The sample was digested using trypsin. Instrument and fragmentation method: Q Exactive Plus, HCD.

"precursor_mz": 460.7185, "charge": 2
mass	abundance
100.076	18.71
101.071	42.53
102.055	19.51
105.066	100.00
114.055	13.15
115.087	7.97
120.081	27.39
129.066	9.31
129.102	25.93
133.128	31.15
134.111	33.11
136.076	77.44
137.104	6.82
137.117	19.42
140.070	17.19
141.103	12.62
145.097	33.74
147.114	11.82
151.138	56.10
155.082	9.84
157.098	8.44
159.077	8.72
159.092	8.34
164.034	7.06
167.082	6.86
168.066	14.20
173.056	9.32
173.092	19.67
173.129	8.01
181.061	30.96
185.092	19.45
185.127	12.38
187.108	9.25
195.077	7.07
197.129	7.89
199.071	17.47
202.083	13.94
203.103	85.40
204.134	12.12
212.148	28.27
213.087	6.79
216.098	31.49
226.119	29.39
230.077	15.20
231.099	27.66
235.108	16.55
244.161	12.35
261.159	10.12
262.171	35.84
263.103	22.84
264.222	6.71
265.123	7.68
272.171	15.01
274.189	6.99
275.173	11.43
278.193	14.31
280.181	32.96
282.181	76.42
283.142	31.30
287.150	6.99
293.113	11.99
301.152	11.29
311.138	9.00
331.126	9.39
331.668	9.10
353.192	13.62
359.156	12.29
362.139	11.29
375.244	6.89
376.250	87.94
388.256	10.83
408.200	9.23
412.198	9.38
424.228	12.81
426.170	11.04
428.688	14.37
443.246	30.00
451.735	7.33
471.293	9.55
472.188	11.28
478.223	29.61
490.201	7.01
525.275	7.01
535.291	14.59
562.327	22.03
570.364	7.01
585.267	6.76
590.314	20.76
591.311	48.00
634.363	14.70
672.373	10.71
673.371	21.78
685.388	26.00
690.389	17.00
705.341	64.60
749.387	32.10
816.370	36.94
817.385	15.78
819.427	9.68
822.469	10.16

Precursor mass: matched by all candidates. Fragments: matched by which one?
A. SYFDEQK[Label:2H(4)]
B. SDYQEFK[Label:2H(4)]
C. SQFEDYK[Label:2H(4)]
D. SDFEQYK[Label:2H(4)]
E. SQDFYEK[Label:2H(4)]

E. b and y ions matched in the spectrum: 1 for A, 1 for B, 3 for C, 1 for D and 7 for E.

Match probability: 99%
Fragment assignments: imm(Y) 136.076, y5 705.341, y1 151.138, imm(Q) 101.071, y6-NH3 816.370, y2-H2O 262.171, y1-NH3 134.111, y2 280.181, b2 216.098, y1-H2O 133.128, y3 443.246, imm(F) 120.081, y4 590.314, imm(E) 102.055, b2-NH3 199.071, internal-DFY 426.170, b3 331.126, y6-H2O++ 408.200, y4-NH3++ 287.150